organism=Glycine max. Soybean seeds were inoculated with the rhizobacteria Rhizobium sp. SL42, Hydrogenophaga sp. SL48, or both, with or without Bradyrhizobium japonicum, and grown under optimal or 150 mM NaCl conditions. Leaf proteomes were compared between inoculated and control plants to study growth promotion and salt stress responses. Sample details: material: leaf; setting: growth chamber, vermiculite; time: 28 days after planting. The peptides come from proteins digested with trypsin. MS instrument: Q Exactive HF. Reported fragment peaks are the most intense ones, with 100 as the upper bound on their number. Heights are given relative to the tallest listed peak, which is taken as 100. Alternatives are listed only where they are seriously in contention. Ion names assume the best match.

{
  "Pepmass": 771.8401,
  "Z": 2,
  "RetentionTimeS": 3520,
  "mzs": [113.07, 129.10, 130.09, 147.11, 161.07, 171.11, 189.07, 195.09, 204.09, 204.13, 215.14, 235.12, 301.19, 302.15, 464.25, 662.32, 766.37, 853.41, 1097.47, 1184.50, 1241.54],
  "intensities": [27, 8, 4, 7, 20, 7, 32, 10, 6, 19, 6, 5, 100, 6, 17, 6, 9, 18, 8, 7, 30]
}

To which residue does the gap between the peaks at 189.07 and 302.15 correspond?
Spacing 113.08 -> leucine or isoleucine (L/I), residue mass 113.08.

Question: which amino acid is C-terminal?
Lysine, i.e. K.

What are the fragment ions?
147.11: y1; 204.13: y2; 301.19: y3; 464.25: y4; 766.37: y7; 853.41: y8; 1097.47: y10; 1184.50: y11; 1241.54: y12; 189.07: b2; 302.15: b3; 129.10: y1-H2O; 130.09: y1-NH3; 662.32: y6-NH3; 161.07: a2; 171.11: internal IG

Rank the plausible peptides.
GMIGSDESSTNYPGK, probability 0.99

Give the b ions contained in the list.
b2 and b3.

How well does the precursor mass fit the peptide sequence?
Calculated m/z: 771.8407; error: -0.7 ppm.

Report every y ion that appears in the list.
y1, y2, y3, y4, y7, y8, y10, y11 and y12.

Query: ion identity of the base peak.
Peak at m/z 301.19, assigned y3: the last 3 residues (PGK), charge 1+.